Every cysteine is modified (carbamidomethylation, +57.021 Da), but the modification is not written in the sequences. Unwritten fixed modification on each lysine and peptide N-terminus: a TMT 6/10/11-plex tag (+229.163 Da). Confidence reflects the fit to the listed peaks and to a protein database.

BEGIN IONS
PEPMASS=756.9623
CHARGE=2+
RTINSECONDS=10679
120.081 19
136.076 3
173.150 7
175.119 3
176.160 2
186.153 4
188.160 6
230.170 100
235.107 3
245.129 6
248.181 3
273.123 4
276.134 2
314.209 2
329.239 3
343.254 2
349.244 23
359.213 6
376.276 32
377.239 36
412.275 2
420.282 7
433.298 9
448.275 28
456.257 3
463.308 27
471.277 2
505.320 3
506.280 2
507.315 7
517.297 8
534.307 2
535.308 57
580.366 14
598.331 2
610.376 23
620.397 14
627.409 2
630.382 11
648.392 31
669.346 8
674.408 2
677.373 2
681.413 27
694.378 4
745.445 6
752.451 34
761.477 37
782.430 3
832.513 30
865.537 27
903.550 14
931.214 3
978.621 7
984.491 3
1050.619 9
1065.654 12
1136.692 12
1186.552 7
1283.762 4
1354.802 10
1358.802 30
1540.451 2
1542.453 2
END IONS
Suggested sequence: FASILAAFSK, 0.99
Calculated monoisotopic mass: 1511.9117 Da; Precursor mass error: -1.1 ppm; Share of listed intensity explained: 78%; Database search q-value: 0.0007; Species: Homo sapiens; Stretches of unproven order: none
Peak labels: F immonium at 120.08, intact tag at 230.17, FS internal at 235.11, SIL internal at 314.21, a1 at 349.24, y1 at 376.28, b1 at 377.24, a2 at 420.28, b2 at 448.28, y2 at 463.31, a3 at 507.32, b3-H2O at 517.30, b3 at 535.31, y3 at 610.38, a4 at 620.40, b4-H2O at 630.38, b4 at 648.39, y4 at 681.41, y5 at 752.45, b5 at 761.48, b6 at 832.51, y6 at 865.54, b7 at 903.55, y7 at 978.62, b8 at 1050.62, y8 at 1065.65, y9 at 1136.69

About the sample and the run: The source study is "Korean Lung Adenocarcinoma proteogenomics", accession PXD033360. The origin of the sample is Homo sapiens. The protease here was trypsin. Fragment spectra were generated by HCD and measured on Q Exactive.